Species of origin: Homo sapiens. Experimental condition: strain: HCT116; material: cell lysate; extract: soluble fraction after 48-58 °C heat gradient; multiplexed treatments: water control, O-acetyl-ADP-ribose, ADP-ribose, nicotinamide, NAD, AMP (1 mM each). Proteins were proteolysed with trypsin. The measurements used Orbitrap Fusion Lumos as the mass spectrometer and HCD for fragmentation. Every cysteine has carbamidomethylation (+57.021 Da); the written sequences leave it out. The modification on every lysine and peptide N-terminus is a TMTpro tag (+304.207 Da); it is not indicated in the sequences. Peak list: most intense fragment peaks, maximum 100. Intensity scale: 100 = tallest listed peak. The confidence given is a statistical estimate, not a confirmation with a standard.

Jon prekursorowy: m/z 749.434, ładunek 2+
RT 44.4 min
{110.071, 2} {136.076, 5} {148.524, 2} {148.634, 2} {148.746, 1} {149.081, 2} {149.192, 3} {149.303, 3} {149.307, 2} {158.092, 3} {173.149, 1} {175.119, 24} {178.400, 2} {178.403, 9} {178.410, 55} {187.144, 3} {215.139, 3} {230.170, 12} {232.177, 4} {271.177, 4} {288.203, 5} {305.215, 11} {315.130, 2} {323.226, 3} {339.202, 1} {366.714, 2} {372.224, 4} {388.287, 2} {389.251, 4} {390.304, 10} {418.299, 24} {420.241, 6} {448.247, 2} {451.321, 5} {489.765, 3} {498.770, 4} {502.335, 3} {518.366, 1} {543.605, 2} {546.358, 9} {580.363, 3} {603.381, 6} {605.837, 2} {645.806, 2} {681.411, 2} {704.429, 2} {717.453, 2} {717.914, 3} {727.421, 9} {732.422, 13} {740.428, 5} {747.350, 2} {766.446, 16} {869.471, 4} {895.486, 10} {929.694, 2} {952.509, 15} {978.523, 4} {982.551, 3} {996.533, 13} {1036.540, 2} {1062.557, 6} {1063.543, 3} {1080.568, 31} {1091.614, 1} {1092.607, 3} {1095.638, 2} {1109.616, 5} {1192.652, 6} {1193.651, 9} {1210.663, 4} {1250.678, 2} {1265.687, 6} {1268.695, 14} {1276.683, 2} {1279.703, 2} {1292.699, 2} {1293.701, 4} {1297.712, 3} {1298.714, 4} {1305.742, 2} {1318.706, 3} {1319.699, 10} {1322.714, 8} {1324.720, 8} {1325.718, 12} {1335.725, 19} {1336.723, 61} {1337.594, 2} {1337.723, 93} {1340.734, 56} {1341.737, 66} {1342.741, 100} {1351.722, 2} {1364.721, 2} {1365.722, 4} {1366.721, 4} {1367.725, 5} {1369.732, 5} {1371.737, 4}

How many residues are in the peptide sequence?
10 amino acid residues.

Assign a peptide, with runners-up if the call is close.
- IQGEYTLTLR (near certain)

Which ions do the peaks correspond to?
Y immonium 136.076
y1-NH3 158.092
y1 175.119
y2-NH3 271.177
y2 288.203
whole tag 305.215
int. QGE 315.130
y3-NH3 372.224
y3 389.251
a1 390.304
b1 418.299
y7^2 448.247
y4 502.335
a2 518.366
b2 546.358
b3 603.381
a4 704.429
b4 732.422
parent-H2O^2 740.428
y6 766.446
b5 895.486
y8 952.509
b6-H2O 978.523
b6 996.533
y9-H2O 1062.557
y9-NH3 1063.543
y9 1080.568
b7-H2O 1091.614
b7 1109.616
b8-H2O 1192.652
b8 1210.663
b9-H2O 1305.742

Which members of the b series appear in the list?
b1, b2, b3, b4, b5, b6, b7 and b8.

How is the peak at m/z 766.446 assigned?
The ion observed at m/z 766.446 is y6. It represents the last 6 residues (YTLTLR), charge 1+.

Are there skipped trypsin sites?
Zero.